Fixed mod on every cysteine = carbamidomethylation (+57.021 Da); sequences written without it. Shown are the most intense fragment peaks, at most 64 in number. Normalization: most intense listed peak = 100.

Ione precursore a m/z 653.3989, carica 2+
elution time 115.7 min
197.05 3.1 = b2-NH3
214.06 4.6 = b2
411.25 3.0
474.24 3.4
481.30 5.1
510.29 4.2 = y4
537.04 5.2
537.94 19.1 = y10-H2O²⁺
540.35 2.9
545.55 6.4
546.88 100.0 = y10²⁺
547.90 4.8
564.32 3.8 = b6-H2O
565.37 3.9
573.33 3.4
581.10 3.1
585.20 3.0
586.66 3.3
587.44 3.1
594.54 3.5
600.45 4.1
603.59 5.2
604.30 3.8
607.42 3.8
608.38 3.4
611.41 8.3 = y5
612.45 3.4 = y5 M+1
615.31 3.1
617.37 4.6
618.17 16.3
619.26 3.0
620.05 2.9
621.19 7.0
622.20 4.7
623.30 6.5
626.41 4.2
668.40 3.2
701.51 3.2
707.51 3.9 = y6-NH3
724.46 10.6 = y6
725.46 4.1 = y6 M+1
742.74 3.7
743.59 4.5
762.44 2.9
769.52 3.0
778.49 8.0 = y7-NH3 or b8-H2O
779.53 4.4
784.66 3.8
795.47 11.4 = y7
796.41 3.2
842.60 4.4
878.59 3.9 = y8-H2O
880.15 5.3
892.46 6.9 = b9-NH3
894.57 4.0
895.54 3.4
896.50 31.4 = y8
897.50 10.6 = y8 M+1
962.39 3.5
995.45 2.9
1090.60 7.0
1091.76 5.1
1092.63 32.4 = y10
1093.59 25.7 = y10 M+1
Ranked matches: {"VNPVTALTLLEK(+8)": 0.99}
PTMs: a heavy SILAC label on K12
Matched intensity: 60%
Source protein: Exocyst complex component 6B (EXOC6B, Q9Y2D4)
Position in protein: 759-770
Organism: Homo sapiens
Order not fixed by the main ion series: V1-N2, P3-V4, L9-K12

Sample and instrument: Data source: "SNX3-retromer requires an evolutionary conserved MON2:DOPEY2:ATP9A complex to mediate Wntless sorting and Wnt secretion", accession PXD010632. Sample origin: Homo sapiens. Sample conditions: strain: RPE-1; material: cell lysate; extract: GFP nanotrap immunoprecipitation; silac channels: GFP (light), GFP-SNX3 (medium), GFP-SNX12 (heavy). The protease here was trypsin. Spectra were acquired by CID fragmentation; the instrument was LTQ Orbitrap Velos. Fragment masses are of low resolution, good to about 0.5 m/z.